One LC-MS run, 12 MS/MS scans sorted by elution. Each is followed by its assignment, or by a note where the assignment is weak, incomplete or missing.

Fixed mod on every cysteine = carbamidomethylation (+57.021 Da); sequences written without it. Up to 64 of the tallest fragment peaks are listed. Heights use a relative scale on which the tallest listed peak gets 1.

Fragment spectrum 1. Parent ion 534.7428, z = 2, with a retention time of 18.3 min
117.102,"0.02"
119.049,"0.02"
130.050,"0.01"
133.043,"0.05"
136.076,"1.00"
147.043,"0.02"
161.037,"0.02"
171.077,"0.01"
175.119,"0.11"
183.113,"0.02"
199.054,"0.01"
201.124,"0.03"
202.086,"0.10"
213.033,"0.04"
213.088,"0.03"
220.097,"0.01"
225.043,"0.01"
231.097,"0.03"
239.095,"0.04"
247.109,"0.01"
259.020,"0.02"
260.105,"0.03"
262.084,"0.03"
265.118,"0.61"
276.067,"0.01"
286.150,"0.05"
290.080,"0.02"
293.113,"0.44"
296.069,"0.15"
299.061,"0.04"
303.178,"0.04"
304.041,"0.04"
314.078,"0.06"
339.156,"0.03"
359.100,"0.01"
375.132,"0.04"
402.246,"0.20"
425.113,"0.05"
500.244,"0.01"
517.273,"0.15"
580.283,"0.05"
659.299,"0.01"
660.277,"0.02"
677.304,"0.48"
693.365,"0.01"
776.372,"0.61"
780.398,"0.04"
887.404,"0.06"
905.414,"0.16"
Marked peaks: 175.119 y1+; 303.178 y2+; 402.246 y3+; 517.273 y4+; 677.304 y5+; 339.156 y5++; 776.372 y6+; 905.414 y7+; 293.113 b2+; 286.150 y2-NH3+; 500.244 y4-NH3+; 659.299 y5-H2O+; 660.277 y5-NH3+; 887.404 y7-H2O+; 265.118 a2+; 260.105 int. VC; 276.067 int. CD; 375.132 int. VCD; 133.043 immonium C(cam); 136.076 immonium Y
Possible sequences:
- YEVCDVQR, 0.99
Calculated mass: 1067.4706 Da
Bond coverage: 7 of 7
Protein match: Ephrin type-B receptor 4 (EPHB4, P54760)
Protein positions: 58-65

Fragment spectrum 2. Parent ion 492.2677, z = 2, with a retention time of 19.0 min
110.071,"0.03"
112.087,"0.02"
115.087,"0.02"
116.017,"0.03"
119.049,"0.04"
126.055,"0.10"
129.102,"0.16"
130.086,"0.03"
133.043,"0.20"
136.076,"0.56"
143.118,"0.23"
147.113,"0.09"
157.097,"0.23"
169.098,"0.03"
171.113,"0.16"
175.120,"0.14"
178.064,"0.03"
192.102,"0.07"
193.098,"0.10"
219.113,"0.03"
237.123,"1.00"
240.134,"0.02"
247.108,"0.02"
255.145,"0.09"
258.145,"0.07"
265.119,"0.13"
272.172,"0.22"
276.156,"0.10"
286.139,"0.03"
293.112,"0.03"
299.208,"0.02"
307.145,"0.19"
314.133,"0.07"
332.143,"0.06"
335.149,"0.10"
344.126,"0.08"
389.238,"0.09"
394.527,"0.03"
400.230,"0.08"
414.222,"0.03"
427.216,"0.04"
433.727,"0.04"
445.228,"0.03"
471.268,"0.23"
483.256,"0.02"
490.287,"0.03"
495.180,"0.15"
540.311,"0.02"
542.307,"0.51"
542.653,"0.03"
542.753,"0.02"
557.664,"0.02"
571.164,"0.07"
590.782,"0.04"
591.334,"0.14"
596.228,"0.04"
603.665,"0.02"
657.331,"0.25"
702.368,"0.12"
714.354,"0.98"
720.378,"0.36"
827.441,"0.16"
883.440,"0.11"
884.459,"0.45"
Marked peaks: 175.120 y1+; 272.172 y2+; 400.230 y3+; 471.268 y4+; 542.307 y5+; 657.331 y6+; 714.354 y7+; 827.441 y8+; 414.222 y8++; 884.459 y9+; 157.097 b2+; 255.145 y2-NH3+; 433.727 y9-H2O++; 129.102 a2+; 143.118 int. GL-CO; 171.113 int. GL; 286.139 int. LGD; 112.087 immonium R-NH3
Possible sequences:
- VGLGDAAQPR, 0.99
Calculated mass: 982.5196 Da
Bond coverage: 9 of 9
Protein match: Extracellular sulfatase Sulf-2 (SULF2, Q8IWU5)
Protein positions: 551-560

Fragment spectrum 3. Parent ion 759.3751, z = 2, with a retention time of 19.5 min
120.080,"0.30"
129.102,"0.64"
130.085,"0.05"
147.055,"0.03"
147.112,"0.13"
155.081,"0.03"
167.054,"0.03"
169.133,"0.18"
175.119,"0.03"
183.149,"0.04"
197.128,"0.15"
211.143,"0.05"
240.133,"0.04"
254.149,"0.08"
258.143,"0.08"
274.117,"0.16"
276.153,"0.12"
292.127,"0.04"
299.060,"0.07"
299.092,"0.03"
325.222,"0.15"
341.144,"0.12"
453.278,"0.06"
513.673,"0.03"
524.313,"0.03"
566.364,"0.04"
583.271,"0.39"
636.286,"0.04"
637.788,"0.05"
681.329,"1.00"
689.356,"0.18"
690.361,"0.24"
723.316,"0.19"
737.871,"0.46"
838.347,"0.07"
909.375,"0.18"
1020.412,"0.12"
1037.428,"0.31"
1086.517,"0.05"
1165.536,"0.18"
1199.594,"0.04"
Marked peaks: 147.112 y1+; 276.153 y2+; 636.286 y6+; 723.316 y7+; 838.347 y8+; 909.375 y9+; 1037.428 y10+; 1165.536 y11+; 583.271 y11++; 681.329 y13++; 254.149 b2+; 130.085 y1-NH3+; 258.143 y2-H2O+; 1020.412 y10-NH3+; 129.102 a1+; 325.222 a3+; 169.133 int. PV-CO; 197.128 int. PV; 453.278 int. PVKQ
Possible sequences:
- (+43.01)-IPVKQADSGSSEEK, 0.99
Calculated mass: 1516.7369 Da
Bond coverage: 10 of 13
Protein match: Osteopontin (SPP1, P10451)
Protein positions: 17-30

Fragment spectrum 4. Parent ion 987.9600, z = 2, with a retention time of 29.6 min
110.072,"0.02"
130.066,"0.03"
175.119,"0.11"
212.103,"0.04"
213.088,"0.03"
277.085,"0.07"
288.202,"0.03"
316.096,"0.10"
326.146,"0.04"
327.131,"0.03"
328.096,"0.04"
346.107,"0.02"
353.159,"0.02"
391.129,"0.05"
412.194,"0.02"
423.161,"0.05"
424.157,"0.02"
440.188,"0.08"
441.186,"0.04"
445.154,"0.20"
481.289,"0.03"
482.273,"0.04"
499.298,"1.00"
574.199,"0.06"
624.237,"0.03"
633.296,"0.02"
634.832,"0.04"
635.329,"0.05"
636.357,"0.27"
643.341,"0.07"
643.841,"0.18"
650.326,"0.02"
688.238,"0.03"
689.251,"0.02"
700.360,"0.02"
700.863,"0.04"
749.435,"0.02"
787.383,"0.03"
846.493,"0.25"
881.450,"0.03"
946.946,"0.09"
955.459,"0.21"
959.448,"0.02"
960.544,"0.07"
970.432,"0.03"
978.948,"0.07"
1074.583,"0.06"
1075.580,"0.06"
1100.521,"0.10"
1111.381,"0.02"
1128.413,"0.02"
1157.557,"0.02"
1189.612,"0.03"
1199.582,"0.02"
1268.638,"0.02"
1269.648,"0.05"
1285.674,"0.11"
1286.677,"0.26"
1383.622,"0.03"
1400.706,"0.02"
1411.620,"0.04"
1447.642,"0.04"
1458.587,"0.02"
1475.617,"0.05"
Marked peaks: 175.119 y1+; 288.202 y2+; 499.298 y4+; 636.357 y5+; 749.435 y6+; 846.493 y7+; 960.544 y8+; 1074.583 y9+; 1189.612 y10+; 1286.677 y11+; 643.841 y11++; 1400.706 y12+; 700.863 y12++; 481.289 y4-H2O+; 482.273 y4-NH3+; 1269.648 y11-NH3+; 635.329 y11-NH3++; 978.948 p-H2O++; 212.103 int. NP; 213.088 int. PN(+0.98); 326.146 int. NNP; 327.131 int. NPN(+0.98); 110.072 immonium H; 1075.580 y9+ M+1
Possible sequences:
- QWMENPN(+0.98)NNPIHPNLR, 0.50
- Q(+0.98)WMENPNNNPIHPNLR, 0.20
- QWMENPNN(+0.98)NPIHPNLR, 0.10
- QWMEN(+0.98)PNNNPIHPNLR, 0.10
Protein match: Aminopeptidase N (ANPEP, P15144)
Protein positions: 778-793

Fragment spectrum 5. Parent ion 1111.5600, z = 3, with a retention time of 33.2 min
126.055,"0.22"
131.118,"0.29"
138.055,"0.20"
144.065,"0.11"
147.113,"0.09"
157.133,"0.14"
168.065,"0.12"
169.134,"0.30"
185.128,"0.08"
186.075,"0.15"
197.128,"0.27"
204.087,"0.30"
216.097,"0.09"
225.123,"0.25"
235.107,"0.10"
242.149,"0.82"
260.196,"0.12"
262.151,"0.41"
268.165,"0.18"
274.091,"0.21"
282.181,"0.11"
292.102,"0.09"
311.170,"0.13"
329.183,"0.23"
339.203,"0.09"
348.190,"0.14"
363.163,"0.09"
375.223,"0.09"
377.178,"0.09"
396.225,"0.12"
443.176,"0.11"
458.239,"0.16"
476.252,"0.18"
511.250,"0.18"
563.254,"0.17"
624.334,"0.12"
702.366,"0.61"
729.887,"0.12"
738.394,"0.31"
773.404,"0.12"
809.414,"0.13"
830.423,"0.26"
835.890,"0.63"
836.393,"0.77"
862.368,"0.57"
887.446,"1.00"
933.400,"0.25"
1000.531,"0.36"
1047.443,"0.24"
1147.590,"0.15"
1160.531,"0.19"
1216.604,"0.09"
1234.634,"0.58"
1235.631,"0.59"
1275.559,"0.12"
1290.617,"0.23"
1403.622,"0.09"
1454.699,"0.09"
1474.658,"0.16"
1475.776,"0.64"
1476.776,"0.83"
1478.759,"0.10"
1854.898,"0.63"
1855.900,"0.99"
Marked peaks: 147.113 y1+; 260.196 y2+; 375.223 y3+; 702.366 y6+; 773.404 y7+; 830.423 y8+; 887.446 y9+; 1000.531 y10+; 1147.590 y11+; 1234.634 y12+; 1475.776 y14+; 738.394 y14++; 311.170 int. IQS-H2O; 329.183 int. IQS; 348.190 int. SFL; 443.176 int. PTED; 476.252 int. IQSF; 1235.631 y12+ M+1; 1476.776 y14+ M+1
Possible sequences:
- ARLAFQNMN(+0.98)GSEYFVKIQSFLGGAPTEDLK, 0.55
- ARLAFQN(+0.98)MNGSEYFVKIQSFLGGAPTEDLK, 0.10
- ARLAFQ(+0.98)NMNGSEYFVKIQSFLGGAPTEDLK, 0.10
- ARLAFQNMNGSEYFVKIQSFLGGAPTEDLK at M+1, 0.05
Protein match: Mesothelin (MSLN, Q13421)
Protein positions: 488-517

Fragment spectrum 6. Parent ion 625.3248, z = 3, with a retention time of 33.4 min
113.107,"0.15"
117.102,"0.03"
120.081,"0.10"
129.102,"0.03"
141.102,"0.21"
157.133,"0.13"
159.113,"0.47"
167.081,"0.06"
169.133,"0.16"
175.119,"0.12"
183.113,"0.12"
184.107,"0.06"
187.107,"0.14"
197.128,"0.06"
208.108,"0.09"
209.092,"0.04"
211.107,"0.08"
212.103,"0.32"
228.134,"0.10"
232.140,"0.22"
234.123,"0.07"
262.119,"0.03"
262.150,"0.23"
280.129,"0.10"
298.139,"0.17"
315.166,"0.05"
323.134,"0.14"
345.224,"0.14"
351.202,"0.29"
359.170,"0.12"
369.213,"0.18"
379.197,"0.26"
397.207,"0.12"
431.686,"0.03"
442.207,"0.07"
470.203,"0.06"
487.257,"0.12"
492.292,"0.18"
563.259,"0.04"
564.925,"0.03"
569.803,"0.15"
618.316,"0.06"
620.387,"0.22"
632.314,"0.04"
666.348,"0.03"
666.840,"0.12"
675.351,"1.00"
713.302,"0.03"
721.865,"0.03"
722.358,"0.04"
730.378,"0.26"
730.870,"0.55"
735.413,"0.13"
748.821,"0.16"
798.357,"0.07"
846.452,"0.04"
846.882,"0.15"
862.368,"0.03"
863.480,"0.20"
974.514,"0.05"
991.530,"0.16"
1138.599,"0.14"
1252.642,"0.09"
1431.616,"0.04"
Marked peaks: 175.119 y1+; 232.140 y2+; 345.224 y3+; 492.292 y4+; 620.387 y5+; 735.413 y6+; 863.480 y7+; 991.530 y8+; 1138.599 y9+; 569.803 y9++; 1252.642 y10+; 675.351 y11++; 211.107 b2+; 298.139 b3+; 397.207 b4+; 846.452 y7-NH3+; 618.316 y10-NH3++; 666.348 y11-H2O++; 666.840 y11-NH3++; 730.378 y12-H2O++; 730.870 y12-NH3++; 280.129 b3-H2O+; 379.197 b4-H2O+; 183.113 a2+; 369.213 a4+; 159.113 int. VS-CO; 184.107 int. PN-CO; 187.107 int. VS; 212.103 int. PN; 228.134 int. VQ; 234.123 int. NF-CO; 262.119 int. NF; 315.166 int. SVQ; 359.170 int. PNF; 120.081 immonium F
Possible sequences:
- (-17.03)-QVSVQPNFQQDKFLGR, 0.99
Calculated mass: 1872.9482 Da
Bond coverage: 14 of 15
Protein match: Prostaglandin-H2 D-isomerase (PTGDS, P41222)
Protein positions: 27-42

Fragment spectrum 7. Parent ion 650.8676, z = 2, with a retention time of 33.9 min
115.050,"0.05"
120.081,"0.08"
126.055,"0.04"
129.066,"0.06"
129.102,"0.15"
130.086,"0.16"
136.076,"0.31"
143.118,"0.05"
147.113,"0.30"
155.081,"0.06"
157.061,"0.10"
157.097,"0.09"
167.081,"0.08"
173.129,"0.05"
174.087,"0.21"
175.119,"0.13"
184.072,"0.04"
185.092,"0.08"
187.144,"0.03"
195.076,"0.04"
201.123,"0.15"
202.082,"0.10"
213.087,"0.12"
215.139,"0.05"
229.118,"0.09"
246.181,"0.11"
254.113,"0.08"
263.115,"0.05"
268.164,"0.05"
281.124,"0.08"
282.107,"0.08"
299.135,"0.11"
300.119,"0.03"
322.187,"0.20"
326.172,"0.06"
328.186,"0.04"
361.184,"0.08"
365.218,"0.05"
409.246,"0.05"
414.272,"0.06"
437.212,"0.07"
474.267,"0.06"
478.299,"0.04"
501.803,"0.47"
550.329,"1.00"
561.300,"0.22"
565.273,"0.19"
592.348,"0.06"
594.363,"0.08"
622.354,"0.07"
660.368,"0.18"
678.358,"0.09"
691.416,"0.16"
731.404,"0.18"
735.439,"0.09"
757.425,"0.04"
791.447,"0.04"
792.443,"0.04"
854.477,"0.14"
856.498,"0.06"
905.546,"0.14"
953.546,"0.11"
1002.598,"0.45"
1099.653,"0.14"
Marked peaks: 147.113 y1+; 246.181 y2+; 409.246 y3+; 622.354 y5+; 735.439 y6+; 905.546 y8+; 1002.598 y9+; 501.803 y9++; 1099.653 y10+; 550.329 y10++; 202.082 b2+; 299.135 b3+; 129.102 y1-H2O+; 130.086 y1-NH3+; 184.072 b2-H2O+; 281.124 b3-H2O+; 282.107 b3-NH3+; 174.087 a2+; 155.081 int. PG; 157.097 int. SP-CO; 167.081 int. SP-H2O; 185.092 int. SP; 268.164 int. PGL; 365.218 int. PPGL; 478.299 int. PPGLL; 592.348 int. PPGLLN; 594.363 int. PGLLNV; 136.076 immonium Y
Possible sequences:
- NSPPGLLNVYVK, 0.99
Calculated mass: 1299.7187 Da
Bond coverage: 8 of 11
Protein match: Receptor-type tyrosine-protein phosphatase mu (PTPRM, P28827)
Protein positions: 108-119

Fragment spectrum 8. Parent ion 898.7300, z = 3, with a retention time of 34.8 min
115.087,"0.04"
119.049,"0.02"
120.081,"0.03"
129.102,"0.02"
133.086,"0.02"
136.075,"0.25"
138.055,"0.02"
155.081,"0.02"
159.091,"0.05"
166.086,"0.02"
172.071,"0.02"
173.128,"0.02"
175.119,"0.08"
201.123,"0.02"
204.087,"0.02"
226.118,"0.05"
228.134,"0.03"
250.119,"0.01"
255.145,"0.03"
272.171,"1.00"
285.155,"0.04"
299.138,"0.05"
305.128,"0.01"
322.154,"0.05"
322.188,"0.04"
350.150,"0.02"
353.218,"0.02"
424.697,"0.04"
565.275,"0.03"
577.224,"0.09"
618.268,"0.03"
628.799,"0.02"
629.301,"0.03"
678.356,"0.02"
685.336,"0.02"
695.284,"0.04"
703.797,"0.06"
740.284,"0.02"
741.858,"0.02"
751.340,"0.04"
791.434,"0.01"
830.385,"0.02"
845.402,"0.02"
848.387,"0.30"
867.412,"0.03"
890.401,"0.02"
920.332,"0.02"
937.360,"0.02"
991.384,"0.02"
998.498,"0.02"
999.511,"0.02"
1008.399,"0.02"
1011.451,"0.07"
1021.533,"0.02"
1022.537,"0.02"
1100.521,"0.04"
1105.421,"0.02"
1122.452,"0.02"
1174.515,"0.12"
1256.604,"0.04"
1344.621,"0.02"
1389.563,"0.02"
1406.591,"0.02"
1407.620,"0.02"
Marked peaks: 175.119 y1+; 272.171 y2+; 751.340 y7+; 848.387 y8+; 424.697 y8++; 1011.451 y9+; 1174.515 y10+; 1344.621 y12+; 350.150 b2+; 937.360 b7+; 1008.399 b8+; 1406.591 b12+; 255.145 y2-NH3+; 830.385 y8-H2O+; 920.332 b7-NH3+; 1105.421 b9-NH3+; 1389.563 b12-NH3+; 322.154 a2+; 155.081 int. PG; 172.071 int. NG; 228.134 int. NL; 285.155 int. LNG; 577.224 int. PGGSYD; 136.075 immonium Y; 159.091 immonium W
Possible sequences:
- WYNNCQAANLNGIYYPGGSYDPR at M+1, 0.80
- WYNNCQAANLN(+0.98)GIYYPGGSYDPR, 0.10
Protein match: Fibrinogen alpha chain (FGA, P02671)
Protein positions: 808-830

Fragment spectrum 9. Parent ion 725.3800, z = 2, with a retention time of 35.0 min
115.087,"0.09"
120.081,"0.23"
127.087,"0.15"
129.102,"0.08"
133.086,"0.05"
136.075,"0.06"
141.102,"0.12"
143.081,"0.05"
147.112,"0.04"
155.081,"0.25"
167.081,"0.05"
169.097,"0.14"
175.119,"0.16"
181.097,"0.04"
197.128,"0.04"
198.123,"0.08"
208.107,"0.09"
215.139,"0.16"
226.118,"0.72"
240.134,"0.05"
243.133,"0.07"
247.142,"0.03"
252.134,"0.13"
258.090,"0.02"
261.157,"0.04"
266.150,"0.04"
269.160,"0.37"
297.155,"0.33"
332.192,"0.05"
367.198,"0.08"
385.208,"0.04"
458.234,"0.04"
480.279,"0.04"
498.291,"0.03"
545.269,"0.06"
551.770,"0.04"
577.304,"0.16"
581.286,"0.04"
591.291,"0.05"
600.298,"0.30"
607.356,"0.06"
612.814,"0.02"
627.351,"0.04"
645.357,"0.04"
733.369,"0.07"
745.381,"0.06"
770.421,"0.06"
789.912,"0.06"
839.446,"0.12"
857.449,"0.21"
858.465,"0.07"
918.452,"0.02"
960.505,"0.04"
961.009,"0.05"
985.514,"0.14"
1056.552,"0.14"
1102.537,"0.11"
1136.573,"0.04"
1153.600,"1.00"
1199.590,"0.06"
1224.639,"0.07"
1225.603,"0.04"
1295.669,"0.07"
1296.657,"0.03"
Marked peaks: 175.119 y1+; 607.356 y5+; 770.421 y6+; 857.449 y7+; 985.514 y8+; 1056.552 y9+; 1153.600 y10+; 577.304 y10++; 1224.639 y11+; 612.814 y11++; 1295.669 y12+; 155.081 b2+; 226.118 b3+; 297.155 b4+; 839.446 y7-H2O+; 1136.573 y10-NH3+; 208.107 b3-H2O+; 127.087 a2+; 198.123 a3+; 269.160 a4+; 115.087 int. AA-CO; 141.102 int. PA-CO; 143.081 int. AA; 169.097 int. PA; 240.134 int. PAA; 120.081 immonium F; 136.075 immonium Y
Possible sequences:
- GPAAPAQSYTALFR, 0.99
Calculated mass: 1448.7412 Da
Bond coverage: 9 of 13
Protein match: Roundabout homolog 4 (ROBO4, Q8WZ75)
Protein positions: 272-285

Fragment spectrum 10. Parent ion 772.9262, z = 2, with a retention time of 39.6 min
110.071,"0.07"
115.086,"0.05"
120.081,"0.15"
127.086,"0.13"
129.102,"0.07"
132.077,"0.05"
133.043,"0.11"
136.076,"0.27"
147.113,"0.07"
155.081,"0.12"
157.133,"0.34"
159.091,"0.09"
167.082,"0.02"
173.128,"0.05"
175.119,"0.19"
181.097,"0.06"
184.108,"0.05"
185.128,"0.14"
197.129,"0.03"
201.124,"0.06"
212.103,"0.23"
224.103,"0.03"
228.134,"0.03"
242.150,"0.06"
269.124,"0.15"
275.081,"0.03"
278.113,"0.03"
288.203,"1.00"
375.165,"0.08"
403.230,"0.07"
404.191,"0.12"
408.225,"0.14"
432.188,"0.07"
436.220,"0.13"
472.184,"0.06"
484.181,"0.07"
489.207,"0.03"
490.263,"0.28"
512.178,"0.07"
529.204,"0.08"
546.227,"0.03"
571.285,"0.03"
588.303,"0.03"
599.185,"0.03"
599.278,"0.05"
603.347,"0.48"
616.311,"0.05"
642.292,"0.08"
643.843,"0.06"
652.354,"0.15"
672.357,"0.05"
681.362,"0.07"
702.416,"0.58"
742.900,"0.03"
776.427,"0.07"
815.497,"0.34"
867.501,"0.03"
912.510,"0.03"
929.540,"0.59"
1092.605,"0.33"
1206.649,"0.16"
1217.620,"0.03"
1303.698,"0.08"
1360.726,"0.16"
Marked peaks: 175.119 y1+; 288.203 y2+; 403.230 y3+; 490.263 y4+; 603.347 y5+; 702.416 y6+; 815.497 y7+; 929.540 y8+; 1092.605 y9+; 1206.649 y10+; 1303.698 y11+; 652.354 y11++; 1360.726 y12+; 185.128 b2+; 242.150 b3+; 616.311 b6+; 912.510 y8-NH3+; 643.843 y11-NH3++; 672.357 y12-NH3++; 436.220 b5-NH3+; 599.278 b6-NH3+; 157.133 a2+; 127.086 int. GP-CO; 155.081 int. GP; 173.128 int. IS-CO; 184.108 int. PN-CO; 201.124 int. IS; 212.103 int. PN; 228.134 int. NL; 269.124 int. GPN; 278.113 int. NY; 375.165 int. PNY; 432.188 int. GPNY; 489.207 int. PNYN; 136.076 immonium Y
Possible sequences:
- ALGPNYNLVISDLR, 0.99
Calculated mass: 1543.8358 Da
Bond coverage: 12 of 13
Protein match: SLAM family member 5 (CD84, Q9UIB8)
Protein positions: 87-100

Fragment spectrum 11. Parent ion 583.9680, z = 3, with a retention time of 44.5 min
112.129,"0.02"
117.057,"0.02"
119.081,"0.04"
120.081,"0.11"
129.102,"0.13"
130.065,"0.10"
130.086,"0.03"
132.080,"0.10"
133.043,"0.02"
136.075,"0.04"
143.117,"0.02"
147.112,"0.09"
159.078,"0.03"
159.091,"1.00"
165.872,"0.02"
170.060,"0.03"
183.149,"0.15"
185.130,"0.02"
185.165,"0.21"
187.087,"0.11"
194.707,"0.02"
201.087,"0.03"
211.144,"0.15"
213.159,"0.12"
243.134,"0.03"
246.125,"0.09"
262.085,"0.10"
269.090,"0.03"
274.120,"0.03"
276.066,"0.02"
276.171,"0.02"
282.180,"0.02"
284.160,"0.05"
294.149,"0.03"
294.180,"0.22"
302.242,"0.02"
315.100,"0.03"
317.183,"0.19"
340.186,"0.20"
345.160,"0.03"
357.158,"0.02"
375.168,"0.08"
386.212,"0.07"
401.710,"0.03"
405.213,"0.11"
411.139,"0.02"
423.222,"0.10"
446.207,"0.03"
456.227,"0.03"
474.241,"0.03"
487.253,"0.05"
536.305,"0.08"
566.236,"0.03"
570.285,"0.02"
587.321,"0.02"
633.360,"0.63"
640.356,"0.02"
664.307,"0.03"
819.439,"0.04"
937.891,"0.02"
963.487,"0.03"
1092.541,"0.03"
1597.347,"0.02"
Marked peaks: 147.112 y1+; 294.180 y2+; 423.222 y3+; 536.305 y4+; 633.360 y5+; 317.183 y5++; 819.439 y6+; 963.487 y8+; 1092.541 y9+; 213.159 b2+; 474.241 b4+; 587.321 b5+; 129.102 y1-H2O+; 130.086 y1-NH3+; 276.171 y2-H2O+; 405.213 y3-H2O+; 401.710 y6-NH3++; 456.227 b4-H2O+; 185.165 a2+; 183.149 int. PL-CO; 185.130 int. LA; 201.087 int. AE; 211.144 int. PL; 243.134 int. LE; 246.125 int. CL-CO; 262.085 int. TC; 274.120 int. CL; 340.186 int. PLE; 345.160 int. CLA; 357.158 int. LTC-H2O; 375.168 int. LTC; 446.207 int. TCLA; 487.253 int. PLEF; 120.081 immonium F; 133.043 immonium C(cam); 159.091 immonium W
Possible sequences:
- VLTCLAEGSWPLEFK, 0.99
Calculated mass: 1748.8807 Da
Bond coverage: 11 of 14
Protein match: Protein sidekick-1 (SDK1, Q7Z5N4)
Protein positions: 123-137

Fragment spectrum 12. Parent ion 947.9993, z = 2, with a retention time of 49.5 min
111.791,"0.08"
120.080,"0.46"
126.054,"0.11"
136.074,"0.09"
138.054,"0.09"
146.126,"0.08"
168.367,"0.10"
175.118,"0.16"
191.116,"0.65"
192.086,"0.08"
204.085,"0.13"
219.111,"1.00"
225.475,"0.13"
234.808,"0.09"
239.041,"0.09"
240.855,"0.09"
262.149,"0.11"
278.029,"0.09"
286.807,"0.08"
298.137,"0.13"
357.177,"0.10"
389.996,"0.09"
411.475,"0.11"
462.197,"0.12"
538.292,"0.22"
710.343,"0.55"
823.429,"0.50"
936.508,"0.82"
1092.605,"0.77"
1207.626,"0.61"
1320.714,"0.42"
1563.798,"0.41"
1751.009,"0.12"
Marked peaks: 175.118 y1+; 262.149 y2+; 538.292 y4+; 710.343 y6+; 823.429 y7+; 936.508 y8+; 1092.605 y10+; 1207.626 y11+; 1320.714 y12+; 1563.798 y15+; 219.111 b2+; 191.116 a2+; 357.177 int. LN(+0.98)GA; 120.080 immonium F; 136.074 immonium Y
Possible sequences:
- AFLN(+0.98)GALDGVILGDYLSR, 0.99
Calculated mass: 1893.9836 Da
Bond coverage: 11 of 17
Protein match: N-acetylmuramoyl-L-alanine amidase (PGLYRP2, Q96PD5)
Protein positions: 271-288

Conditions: The sample under study is from Homo sapiens. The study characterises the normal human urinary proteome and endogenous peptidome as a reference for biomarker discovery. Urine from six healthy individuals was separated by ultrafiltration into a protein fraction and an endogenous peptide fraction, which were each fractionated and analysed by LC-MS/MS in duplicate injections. Conditions of this sample: material: urine; clinical group: healthy; extract: protein fraction (ultrafiltration retentate, digested); fraction: fraction 3-5; method: LC-MS/MS, Q Exactive. Method used for fragmentation: HCD.